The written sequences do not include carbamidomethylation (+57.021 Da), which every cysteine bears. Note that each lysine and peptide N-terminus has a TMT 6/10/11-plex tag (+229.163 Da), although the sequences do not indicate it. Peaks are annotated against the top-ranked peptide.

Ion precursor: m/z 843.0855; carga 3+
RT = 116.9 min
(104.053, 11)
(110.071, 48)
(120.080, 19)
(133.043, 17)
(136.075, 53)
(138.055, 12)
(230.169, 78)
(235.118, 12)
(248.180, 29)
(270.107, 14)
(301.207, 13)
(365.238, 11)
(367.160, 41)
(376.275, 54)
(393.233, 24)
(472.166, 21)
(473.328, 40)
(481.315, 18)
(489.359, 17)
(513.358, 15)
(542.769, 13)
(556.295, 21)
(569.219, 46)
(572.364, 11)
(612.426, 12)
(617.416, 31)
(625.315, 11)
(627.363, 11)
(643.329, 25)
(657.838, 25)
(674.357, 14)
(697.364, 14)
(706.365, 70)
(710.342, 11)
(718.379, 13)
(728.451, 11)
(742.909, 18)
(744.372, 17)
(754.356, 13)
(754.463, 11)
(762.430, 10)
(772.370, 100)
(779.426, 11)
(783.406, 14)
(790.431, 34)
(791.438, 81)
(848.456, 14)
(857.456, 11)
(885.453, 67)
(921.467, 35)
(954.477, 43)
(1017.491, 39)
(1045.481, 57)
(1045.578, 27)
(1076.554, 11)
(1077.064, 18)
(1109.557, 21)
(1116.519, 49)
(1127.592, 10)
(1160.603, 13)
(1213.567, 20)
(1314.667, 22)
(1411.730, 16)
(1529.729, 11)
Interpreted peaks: y1 +K (376.275); y2 +L (489.359); y3 +Q (617.416); y7 (1045.578); y8 +N[Deamidated] (1160.603); y10 +PG (1314.667); y10 2+ (657.838); y11 +P (1411.730); y11 2+ (706.365); b1 +Y (393.233); b2 +Y (556.295); b3 +S (643.329); b4 +E (772.370); b5 +L (885.453); b6 +C (1045.481); b7 +A (1116.519); b8 +P (1213.567); y4-H2O (728.451); y11-H2O 2+ (697.364); b3-H2O (625.315); b4-H2O (754.356); a1 (365.238); a4 (744.372); a5 (857.456); a6 (1017.491); internal-PGN[Deamidated] (270.107); internal-PPGN[Deamidated] (367.160); internal-PGN[Deamidated]SD (472.166); internal-PPGN[Deamidated]SD (569.219); immonium C(cam) (133.043); immonium Y (136.075); tag ion (230.169)
Candidate: YYSELCAPPGN[Deamidated]SDPEQLK
Conf.: 98%
Molecular formula: C106[13C]8H173N23[15N]2O37S | Mass error: -0.3 ppm | Share of listed intensity explained: 61% | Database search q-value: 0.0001 | From protein: Phosphoglucomutase 2 (PGM2, A0ABI7YVM4) | Protein positions: 568-585 | Taxon: Felis catus | Neutral mass: 2526.235 Da

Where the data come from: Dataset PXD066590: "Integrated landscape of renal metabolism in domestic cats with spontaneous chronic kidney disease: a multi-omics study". Derived from Felis catus. Proteins were cut into peptides with trypsin. Instrument = Orbitrap Fusion Lumos.